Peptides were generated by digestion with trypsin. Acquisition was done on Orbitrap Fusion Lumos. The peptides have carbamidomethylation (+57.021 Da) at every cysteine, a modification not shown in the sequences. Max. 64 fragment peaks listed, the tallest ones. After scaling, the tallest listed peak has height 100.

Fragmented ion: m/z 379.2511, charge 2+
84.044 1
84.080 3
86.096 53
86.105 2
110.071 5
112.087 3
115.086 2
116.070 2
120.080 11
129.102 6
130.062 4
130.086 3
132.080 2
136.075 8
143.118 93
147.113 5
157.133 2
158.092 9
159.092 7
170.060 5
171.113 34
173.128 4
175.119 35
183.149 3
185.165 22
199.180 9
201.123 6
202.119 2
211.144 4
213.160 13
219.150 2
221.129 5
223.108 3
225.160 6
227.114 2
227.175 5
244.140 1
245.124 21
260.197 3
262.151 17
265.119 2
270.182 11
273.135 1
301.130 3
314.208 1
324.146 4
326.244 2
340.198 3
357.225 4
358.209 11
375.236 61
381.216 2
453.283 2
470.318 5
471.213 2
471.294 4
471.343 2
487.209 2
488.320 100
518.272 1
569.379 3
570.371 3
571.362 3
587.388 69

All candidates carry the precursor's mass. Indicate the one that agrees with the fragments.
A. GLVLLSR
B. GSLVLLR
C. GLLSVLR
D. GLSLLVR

Which one? A, GLVLLSR.

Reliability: very strong
Peak labels: 175.12 y1; 262.15 y2; 375.24 y3; 488.32 y4; 587.39 y5; 171.11 b2; 270.18 b3; 158.09 y1-NH3; 244.14 y2-H2O; 245.12 y2-NH3; 357.23 y3-H2O; 358.21 y3-NH3; 471.29 y4-NH3; 569.38 y5-H2O; 143.12 a2; 173.13 int. LS-CO; 185.17 int. LV-CO; 199.18 int. LL-CO; 201.12 int. LS; 213.16 int. LV; 227.18 int. LL; 314.21 int. LLS; 326.24 int. LVL; 86.10 imm(L/I); 112.09 imm(R-NH3)